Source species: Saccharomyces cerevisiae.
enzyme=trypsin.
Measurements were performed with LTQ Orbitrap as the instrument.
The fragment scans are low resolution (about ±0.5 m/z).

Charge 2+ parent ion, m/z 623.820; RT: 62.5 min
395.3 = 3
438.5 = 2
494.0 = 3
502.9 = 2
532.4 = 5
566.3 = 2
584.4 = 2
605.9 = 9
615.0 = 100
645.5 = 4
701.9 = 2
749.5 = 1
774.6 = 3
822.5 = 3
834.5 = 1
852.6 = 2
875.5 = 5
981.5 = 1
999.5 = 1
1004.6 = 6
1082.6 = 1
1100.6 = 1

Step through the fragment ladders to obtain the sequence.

Precursor record: m/z 623.820 | charge 2+ | neutral mass 1245.625 Da.

y ions: C-terminus first, starting mass water plus a proton (19.018):
y? 395.3: +376.3 = residues left unassigned
y? 532.4: +137.1 = H
y? 645.5: +113.1 = L/I
y? 774.6: +129.1 = E
y? 875.5: +100.9 = T
y? 1004.6: +129.1 = E
Subtract the last y ion from the whole peptide (MH+): 242.0 = possibly E + L/I, or K/Q + N (order not shown)

b series read N-terminus first; origin at a proton (1.007):
b? 852.6: +851.6 = residues left unassigned
b? 999.5: +146.9 = F
(MH+ - H2O) less the final b ion: 229.1 = possibly D + N, or K/Q + T (order not shown)

Sequence with mass gaps: [242.0]ETELHF[229.1]. Leu and Ile weigh the same, so both are written L.

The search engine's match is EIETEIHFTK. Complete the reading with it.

242.0: EI, 242.127 by calculation
229.1: TK, 229.143 by calculation
Calculated mass 1245.624 Da; observed 1245.625 Da.

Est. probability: 99%
Peaks accounted for: precursor-H2O^2+ 615.0, y8 1004.6, y4 532.4, y7 875.5, y5 645.5, y3 395.3, y8-H2O^2+ 494.0, y6 774.6, y8^2+ 502.9, b7 852.6, b8 999.5, b7-H2O 834.5, b9-H2O 1082.6, b8-H2O 981.5